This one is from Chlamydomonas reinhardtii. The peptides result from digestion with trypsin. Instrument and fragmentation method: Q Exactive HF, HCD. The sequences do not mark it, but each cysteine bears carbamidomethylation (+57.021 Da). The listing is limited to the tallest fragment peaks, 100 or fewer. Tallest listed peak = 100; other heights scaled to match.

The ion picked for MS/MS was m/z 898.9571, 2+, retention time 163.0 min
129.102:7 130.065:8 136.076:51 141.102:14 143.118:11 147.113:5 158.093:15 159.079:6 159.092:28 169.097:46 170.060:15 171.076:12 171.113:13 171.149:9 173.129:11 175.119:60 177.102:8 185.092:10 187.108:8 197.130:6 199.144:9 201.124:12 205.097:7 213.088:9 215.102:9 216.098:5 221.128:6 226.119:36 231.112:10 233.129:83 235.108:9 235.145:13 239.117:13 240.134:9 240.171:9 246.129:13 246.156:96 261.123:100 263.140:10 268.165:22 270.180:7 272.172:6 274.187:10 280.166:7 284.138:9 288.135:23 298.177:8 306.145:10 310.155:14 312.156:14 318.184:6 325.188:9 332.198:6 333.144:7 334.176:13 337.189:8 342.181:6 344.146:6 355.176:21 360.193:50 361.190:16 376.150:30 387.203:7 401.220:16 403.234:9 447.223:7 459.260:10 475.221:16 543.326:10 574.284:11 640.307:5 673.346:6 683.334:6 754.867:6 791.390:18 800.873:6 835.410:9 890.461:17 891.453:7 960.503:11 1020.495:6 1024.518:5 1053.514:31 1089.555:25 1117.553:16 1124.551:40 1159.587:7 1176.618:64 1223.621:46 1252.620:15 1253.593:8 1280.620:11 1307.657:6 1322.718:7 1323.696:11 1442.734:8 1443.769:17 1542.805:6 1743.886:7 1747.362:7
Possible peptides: {"VDPYVVAYVTSLEDAR": "99%"}
Modified residues: none | Molecular formula: C81H125N19O27 | Monoisotopic mass: 1795.8992 Da | Error: +0.2 ppm | Intensity explained: 37% | Bonds covered: 11 of 15 | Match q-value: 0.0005 | Organism: Chlamydomonas reinhardtii | Order not fixed by the main ion series: V1-D2, T10-E13
Peaks accounted for: 136.076 Y immonium, 158.093 y1-NH3, 175.119 y1, 187.108 a2, 215.102 b2, 246.156 y2, 270.180 internal VVA, 312.156 b3, 334.176 internal VAY, 360.193 internal PYV, 361.190 y3, 376.150 internal DPY, 447.223 a4, 459.260 internal PYVV, 475.221 b4, 574.284 b5, 673.346 b6, 791.390 y7, 890.461 y8, 1053.514 y9, 1089.555 b10-H2O, 1124.551 y10, 1223.621 y11, 1322.718 y12
Likely interfering peptide: WPAPAVPQFNFPVATR/2 at m/z 899.47, with 284.138 b2, 355.176 b3, 543.326 y5, 1176.618 y10, 1443.769 y13